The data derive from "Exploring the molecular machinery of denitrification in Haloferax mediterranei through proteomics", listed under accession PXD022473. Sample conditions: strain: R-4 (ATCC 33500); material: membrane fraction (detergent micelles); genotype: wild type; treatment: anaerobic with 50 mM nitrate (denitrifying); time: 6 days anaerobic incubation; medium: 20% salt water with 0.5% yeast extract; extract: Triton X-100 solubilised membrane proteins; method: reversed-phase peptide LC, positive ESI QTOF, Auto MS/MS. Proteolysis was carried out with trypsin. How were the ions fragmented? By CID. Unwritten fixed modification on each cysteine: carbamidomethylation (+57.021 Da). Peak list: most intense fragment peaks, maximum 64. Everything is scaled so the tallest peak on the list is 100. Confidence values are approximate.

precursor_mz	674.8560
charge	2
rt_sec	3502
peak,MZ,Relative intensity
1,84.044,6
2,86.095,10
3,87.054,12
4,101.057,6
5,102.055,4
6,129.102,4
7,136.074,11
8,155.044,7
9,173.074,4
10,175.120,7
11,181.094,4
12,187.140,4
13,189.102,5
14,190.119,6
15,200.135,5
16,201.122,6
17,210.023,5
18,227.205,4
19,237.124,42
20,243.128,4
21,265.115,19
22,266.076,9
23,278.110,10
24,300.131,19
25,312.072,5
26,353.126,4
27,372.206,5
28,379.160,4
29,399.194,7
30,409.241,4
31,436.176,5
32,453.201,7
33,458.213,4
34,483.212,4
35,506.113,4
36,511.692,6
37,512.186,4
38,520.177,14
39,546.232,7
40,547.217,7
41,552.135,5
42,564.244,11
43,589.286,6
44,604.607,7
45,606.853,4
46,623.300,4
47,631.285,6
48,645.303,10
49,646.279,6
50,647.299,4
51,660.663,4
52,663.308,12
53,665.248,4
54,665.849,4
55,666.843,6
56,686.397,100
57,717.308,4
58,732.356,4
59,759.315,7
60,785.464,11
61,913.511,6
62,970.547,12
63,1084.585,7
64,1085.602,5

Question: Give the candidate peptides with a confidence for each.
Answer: TYNGQVPGPFIR (confidence 0.99)

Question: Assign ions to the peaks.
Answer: 175.120 = y1, 686.397 = y6, 785.464 = y7, 913.511 = y8, 970.547 = y9, 1084.585 = y10, 265.115 = b2, 379.160 = b3, 436.176 = b4, 564.244 = b5, 663.308 = b6, 546.232 = b5-H2O, 547.217 = b5-NH3, 645.303 = b6-H2O, 646.279 = b6-NH3, 237.124 = a2, 665.849 = precursor-H2O++, 278.110 = YN internal, 300.131 = NGQ internal, 399.194 = NGQV internal, 84.044 = imm Q-NH3, 86.095 = imm L/I, 87.054 = imm N, 136.074 = imm Y

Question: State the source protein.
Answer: Copper-containing nitrite reductase (aniA, I3R6L2), residues 97 to 108.

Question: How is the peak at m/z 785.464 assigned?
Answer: You are looking at y7 at m/z 785.464, which corresponds to the last 7 residues (VPGPFIR), charge 1+.

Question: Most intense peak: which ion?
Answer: That peak, m/z 686.397, is y6: the last 6 residues (PGPFIR), charge 1+.

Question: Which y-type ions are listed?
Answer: y1, y6, y7, y8, y9 and y10.